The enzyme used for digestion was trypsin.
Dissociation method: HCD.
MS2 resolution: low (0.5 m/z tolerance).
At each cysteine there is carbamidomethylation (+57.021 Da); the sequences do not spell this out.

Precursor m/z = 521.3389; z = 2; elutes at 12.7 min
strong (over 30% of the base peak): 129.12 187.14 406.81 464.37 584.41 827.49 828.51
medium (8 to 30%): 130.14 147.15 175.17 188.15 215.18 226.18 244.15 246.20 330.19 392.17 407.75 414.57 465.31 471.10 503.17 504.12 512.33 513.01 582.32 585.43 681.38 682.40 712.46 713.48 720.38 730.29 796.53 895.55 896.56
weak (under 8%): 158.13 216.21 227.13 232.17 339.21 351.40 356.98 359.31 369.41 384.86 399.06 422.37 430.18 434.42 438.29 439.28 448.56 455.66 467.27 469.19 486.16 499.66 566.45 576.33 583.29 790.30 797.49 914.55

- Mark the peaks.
  129.12 = y1-H2O, 147.15 = y1, 187.14 = a2, 215.18 = b2, 244.15 = y4++, 246.20 = y2, 330.19 = b3, 356.98 = y6++, 359.31 = y3, 414.57 = y7++, 471.10 = y8++, 512.33 = precursor-H2O++, 566.45 = y5-H2O, 584.41 = y5, 712.46 = y6, 796.53 = b7, 827.49 = y7, 895.55 = b8

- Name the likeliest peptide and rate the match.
    TLDKPKIVK: confident, 99%

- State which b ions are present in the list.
  b2, b3, b7 and b8.